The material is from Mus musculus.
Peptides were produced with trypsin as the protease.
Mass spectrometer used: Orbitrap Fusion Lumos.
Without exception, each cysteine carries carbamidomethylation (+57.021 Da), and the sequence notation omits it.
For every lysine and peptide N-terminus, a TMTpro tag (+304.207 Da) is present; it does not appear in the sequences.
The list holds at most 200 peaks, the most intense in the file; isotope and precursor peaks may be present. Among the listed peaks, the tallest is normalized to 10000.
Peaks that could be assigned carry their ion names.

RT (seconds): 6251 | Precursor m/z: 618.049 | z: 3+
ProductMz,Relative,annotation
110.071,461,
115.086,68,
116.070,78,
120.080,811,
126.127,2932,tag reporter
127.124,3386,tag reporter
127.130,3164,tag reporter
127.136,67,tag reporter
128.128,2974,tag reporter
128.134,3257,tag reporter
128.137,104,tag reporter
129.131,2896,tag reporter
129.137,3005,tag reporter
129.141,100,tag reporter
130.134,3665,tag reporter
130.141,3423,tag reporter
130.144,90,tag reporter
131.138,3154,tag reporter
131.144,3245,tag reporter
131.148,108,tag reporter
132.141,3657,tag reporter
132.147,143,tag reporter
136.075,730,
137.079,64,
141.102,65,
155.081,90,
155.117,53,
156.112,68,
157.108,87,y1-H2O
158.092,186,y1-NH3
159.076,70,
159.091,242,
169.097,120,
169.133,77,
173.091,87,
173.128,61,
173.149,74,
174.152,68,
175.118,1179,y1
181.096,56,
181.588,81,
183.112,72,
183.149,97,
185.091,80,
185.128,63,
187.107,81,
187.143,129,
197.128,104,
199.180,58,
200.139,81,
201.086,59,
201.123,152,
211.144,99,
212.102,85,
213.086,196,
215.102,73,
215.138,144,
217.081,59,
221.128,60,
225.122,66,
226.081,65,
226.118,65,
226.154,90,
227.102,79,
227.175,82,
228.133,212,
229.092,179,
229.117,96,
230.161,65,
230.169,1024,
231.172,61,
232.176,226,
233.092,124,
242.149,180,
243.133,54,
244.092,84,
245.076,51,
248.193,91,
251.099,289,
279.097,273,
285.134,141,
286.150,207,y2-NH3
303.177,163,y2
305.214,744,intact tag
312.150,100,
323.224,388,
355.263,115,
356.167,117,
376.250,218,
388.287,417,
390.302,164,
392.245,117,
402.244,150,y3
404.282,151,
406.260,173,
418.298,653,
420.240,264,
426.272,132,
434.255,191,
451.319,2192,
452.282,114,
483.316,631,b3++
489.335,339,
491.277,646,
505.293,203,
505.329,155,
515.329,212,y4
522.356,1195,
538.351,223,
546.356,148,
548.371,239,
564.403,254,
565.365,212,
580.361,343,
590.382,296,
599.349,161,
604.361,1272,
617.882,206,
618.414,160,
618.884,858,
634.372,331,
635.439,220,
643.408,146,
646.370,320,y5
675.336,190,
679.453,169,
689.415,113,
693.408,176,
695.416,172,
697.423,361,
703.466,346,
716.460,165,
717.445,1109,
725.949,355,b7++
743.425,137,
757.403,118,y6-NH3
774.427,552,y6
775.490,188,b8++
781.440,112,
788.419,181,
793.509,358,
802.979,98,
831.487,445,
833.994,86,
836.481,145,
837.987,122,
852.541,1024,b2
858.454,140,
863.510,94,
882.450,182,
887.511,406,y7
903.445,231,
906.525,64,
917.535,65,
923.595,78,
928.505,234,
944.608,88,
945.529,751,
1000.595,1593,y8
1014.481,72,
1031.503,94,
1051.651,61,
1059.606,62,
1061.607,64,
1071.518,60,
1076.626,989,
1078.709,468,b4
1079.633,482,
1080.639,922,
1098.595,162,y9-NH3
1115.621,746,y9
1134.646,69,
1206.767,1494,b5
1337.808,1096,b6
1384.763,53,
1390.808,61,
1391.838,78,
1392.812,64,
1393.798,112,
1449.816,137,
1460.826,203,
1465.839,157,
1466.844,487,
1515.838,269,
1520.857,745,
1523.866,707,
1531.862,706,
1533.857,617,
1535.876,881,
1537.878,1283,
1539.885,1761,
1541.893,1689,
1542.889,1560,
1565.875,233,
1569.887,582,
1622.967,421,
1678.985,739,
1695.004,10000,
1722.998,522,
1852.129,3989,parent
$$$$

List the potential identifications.
- KDLIQMLVQR, 99%

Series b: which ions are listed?
b2, b3, b4, b5, b6, b7 and b8.

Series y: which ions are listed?
y1, y2, y3, y4, y5, y6, y7, y8 and y9.

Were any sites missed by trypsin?
The chain stayed uncut after K1, which makes 1.